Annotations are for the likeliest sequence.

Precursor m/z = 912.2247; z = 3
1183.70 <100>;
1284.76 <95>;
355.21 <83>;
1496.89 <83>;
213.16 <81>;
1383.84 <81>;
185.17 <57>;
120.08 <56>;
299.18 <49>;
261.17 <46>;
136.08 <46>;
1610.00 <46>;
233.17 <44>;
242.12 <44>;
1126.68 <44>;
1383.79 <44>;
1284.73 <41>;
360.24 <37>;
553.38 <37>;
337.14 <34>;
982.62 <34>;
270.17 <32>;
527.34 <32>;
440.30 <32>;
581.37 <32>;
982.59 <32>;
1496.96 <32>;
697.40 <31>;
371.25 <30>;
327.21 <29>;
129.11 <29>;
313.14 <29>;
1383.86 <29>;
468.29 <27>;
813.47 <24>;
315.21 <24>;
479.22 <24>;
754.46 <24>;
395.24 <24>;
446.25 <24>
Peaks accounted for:
* 527.34 = y5
* 754.46 = y7
* 982.59 = y19++
* 1126.68 = y10
* 1183.70 = y11
* 1284.73 = y12
* 1383.79 = y13
* 1496.89 = y14
* 1610.00 = y15
Sequences that fit:
1. VIFLGQLPSGLLLVTGPFKLNGVPVR - 90%
Molecular formula: C131H216N32O31 | Theoretical neutral mass: 2733.6309 Da | Error: +7.8 ppm | Bonds covered: 9 of 25 | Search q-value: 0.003 | Protein: Uncharacterized protein (CHLRE_01g011000v5, A8HP90) | Organism: Chlamydomonas reinhardtii | Measured neutral mass: 2733.652 Da | Order taken from the database: V1-L7, P8-L11, P17-K19, L20-N21, G22-R26

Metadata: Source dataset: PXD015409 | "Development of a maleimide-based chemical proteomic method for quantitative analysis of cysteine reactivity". The sample was sourced from Chlamydomonas reinhardtii. Peptides were produced with trypsin as the protease. Data acquired on TripleTOF 5600.